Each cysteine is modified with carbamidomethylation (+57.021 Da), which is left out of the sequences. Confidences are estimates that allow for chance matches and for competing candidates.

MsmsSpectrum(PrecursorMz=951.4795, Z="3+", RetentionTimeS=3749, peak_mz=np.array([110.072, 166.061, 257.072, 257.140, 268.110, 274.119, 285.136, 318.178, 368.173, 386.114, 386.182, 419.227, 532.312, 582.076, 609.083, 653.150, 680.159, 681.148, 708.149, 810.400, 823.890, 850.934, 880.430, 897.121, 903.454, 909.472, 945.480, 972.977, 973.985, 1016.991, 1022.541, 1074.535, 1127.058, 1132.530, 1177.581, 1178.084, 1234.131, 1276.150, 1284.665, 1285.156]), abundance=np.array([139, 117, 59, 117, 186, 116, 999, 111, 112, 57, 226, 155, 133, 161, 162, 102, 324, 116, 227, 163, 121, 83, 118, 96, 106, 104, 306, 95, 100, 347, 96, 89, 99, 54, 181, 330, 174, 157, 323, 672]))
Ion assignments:
ion	m/z
imm H	110.072
a2	257.140
b2	285.136
y3	318.178
b3-H2O	368.173
b3	386.182
y4	419.227
y5	532.312
y7	810.400
y8	909.472
precursor-H2O+++	945.480
y20++	1127.058
y21++	1177.581
y21++ isotope	1178.084
y22++	1234.131
y23-NH3++	1276.150
y23++	1284.665
y23++ isotope	1285.156
Possible peptides:
- FHTITTSYYRGAMGIMLVYDITNGK (prob. 0.90)
Chemical formula: C129H198N32O37S2; Calculated monoisotopic mass: 2851.4037 Da; Precursor error: +4.5 ppm; Bond coverage: 9 of 24; Precursor neutral mass: 2851.417 Da; Order taken from the database: F1-H2, T6-L17, Y19-D20, N23-K25

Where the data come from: The sample was sourced from Homo sapiens. Cleavage enzyme: trypsin. Precursor fragmentation: HCD.